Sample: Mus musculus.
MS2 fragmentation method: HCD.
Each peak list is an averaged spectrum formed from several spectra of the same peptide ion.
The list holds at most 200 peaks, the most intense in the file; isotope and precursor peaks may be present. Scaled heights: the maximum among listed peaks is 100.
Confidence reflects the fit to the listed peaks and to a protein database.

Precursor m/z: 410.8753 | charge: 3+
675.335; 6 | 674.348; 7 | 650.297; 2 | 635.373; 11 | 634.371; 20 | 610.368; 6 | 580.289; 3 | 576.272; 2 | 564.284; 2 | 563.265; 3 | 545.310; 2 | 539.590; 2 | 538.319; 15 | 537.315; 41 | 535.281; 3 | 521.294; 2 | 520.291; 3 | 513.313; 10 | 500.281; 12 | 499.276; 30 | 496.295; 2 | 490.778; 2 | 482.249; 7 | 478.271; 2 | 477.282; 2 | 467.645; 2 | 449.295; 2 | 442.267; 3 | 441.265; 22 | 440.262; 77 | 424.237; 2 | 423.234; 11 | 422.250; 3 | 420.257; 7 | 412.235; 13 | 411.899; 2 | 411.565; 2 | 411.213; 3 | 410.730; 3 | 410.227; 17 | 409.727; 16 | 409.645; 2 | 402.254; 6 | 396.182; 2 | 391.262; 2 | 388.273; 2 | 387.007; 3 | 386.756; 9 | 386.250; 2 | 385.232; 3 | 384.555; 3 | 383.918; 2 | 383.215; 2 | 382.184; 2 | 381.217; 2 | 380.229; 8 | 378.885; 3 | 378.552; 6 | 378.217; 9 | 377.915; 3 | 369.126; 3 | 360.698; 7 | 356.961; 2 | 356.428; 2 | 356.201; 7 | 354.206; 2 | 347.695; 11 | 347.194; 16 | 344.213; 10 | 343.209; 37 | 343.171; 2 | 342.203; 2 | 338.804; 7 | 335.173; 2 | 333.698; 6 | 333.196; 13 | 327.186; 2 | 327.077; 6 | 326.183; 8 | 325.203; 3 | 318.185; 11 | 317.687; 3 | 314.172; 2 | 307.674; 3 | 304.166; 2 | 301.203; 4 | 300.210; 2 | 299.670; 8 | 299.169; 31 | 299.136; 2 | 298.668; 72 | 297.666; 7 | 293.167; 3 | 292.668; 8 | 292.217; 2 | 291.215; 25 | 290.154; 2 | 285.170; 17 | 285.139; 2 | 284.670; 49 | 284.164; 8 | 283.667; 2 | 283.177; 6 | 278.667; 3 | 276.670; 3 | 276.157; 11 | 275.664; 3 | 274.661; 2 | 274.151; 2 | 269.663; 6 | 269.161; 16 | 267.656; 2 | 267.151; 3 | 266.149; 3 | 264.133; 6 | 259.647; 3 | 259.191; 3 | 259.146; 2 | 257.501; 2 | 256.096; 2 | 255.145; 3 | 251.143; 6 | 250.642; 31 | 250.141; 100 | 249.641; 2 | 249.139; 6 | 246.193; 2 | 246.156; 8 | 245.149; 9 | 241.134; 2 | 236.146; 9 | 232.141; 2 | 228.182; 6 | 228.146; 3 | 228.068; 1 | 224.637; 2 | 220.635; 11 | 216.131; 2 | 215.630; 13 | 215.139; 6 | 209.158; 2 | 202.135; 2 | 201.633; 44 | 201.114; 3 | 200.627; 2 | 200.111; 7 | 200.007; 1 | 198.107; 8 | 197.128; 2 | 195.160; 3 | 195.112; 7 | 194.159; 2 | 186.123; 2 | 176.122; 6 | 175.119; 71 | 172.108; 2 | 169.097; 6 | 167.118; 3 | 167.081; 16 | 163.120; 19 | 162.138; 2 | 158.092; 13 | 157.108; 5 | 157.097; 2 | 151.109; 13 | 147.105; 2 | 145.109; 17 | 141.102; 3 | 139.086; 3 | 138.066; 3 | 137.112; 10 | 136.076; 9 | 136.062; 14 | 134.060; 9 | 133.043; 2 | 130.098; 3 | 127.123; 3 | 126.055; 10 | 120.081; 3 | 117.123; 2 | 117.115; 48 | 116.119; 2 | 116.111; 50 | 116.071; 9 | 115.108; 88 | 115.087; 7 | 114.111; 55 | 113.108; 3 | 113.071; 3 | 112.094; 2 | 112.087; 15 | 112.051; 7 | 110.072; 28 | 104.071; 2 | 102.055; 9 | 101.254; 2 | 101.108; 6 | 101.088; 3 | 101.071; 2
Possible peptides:
* [iTRAQ4plex]-RES[Phospho]PPPPAR, secure, 99%
Calculated mass: 1229.6040 Da; Share of listed intensity explained: 59%; Bonds covered: 8 of 8; Protein: Serine/threonine-protein kinase PAK 4 (Pak4, Q8BTW9); Species: Mus musculus
Ion assignments: 102.06 (imm E) | 112.09 (imm R-NH3) | 114.11 (reporter) | 115.11 (reporter) | 116.11 (reporter) | 116.12 (reporter) | 117.12 (reporter) | 117.12 (reporter) | 141.10 (internal-PA-CO) | 145.11 (tag ion) | 151.11 (b1^2) | 157.11 (y1-H2O) | 158.09 (y1-NH3) | 167.12 (internal-PP-CO) | 169.10 (internal-PA) | 172.11 (y3^2) | 175.12 (y1) | 176.12 (y1 13C) | 195.11 (internal-PP) | 215.63 (b2^2) | 216.13 (b2^2 13C) | 220.64 (y4^2) | 228.15 (y2-H2O) | 246.16 (y2) | 250.14 (b3-H3PO4^2) | 250.64 (b3-H3PO4^2 13C) | 251.14 (b3-H3PO4^2 13C2) | 266.15 (internal-PPA) | 269.16 (y5^2) | 269.66 (y5^2 13C) | 298.67 (b4-H3PO4^2) | 299.17 (b4-H3PO4^2 13C) | 299.67 (b4-H3PO4^2 13C2) | 317.69 (y6^2) | 325.20 (y3-H2O) | 326.18 (y3-NH3) | 327.19 (y3-NH3 13C) | 343.21 (y3) | 344.21 (y3 13C) | 347.19 (b5-H3PO4^2) | 347.70 (b5-H3PO4^2 13C) | 378.22 (parent-H3PO4^3) | 378.55 (parent-H3PO4^3 13C) | 378.89 (parent-H3PO4^3 13C2) | 396.18 (b5^2) | 402.25 (a2) | 422.25 (y4-H2O) | 423.23 (y4-NH3) | 424.24 (y4-NH3 13C) | 440.26 (y4) | 441.27 (y4 13C) | 442.27 (y4 13C2) | 499.28 (b3-H3PO4) | 500.28 (b3-H3PO4 13C) | 520.29 (y5-NH3) | 521.29 (y5-NH3 13C) | 537.32 (y5) | 538.32 (y5 13C) | 634.37 (y6) | 635.37 (y6 13C)